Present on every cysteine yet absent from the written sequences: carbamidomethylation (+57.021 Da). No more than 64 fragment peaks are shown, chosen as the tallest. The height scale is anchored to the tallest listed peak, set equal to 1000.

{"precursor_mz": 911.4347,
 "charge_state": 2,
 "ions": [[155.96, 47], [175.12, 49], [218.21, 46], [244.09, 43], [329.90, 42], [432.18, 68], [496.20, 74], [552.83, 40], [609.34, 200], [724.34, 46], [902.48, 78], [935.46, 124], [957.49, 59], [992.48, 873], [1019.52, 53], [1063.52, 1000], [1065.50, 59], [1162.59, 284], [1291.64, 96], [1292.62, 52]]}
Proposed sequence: LDSTNEVAGPNDGYTLR (confidence 0.90)
Modifications: none
Theoretical neutral mass: 1820.8541 Da
Error: +0.4 ppm
Backbone bonds with an ion: 7 of 16
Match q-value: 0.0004
Source protein: Putative metalloprotease (SAMN05444388_103210, A0A1M5KTU8)
Peaks accounted for: y10 (1063.52); y9 (992.48); y11 (1162.59); y5 (609.34); y8 (935.46); y12 (1291.64); y1 (175.12); internal NE (244.09)

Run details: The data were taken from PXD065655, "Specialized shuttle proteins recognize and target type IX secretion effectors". Organism of origin: Flavobacterium johnsoniae. Sample details: strain: CJ1827 (streptomycin-resistant derivative of ATCC 17061); material: cell lysate; medium: Casitone Yeast Extract (CYE); extract: anti-GFP co-immunoprecipitation after DSSO cross-linking. Proteolytic enzyme: trypsin. MS instrument: Q Exactive Plus. Multiply charged fragments may be listed at their singly charged m/z, since the data were charge-deconvoluted.